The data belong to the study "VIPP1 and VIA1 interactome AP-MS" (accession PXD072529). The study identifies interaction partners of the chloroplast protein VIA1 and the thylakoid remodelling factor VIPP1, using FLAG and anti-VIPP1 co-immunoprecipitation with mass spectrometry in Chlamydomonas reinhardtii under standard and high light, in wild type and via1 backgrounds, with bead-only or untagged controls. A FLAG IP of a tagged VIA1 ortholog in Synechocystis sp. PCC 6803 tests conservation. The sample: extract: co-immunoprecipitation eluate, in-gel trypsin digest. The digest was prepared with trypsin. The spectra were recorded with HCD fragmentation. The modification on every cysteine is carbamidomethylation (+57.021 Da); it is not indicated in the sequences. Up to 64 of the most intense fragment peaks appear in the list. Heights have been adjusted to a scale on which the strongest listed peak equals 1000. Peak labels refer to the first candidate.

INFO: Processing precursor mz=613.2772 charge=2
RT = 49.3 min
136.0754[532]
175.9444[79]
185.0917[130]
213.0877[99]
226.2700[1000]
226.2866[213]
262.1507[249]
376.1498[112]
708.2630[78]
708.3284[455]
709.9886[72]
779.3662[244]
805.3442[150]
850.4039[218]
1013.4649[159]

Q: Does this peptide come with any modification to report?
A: No, there is none to report.

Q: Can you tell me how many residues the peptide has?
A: 11 residues long.

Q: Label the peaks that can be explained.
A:
m/z 262.1507: y2+ +SR
m/z 708.3284: y6+
m/z 779.3662: y7+ +A
m/z 850.4039: y8+ +A
m/z 1013.4649: y9+ +Y
m/z 213.0877: b2+ +DP
m/z 376.1498: b3+ +Y
m/z 185.0917: a2+
m/z 136.0754: Imm-Y

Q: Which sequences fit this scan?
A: DPYAAPAYDSR, confident, 99%

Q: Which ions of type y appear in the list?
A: y2, y6, y7, y8 and y9.

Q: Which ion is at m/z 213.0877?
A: The identity of the m/z 213.0877 peak is b2+: the first 2 residues (DP), charge 1+.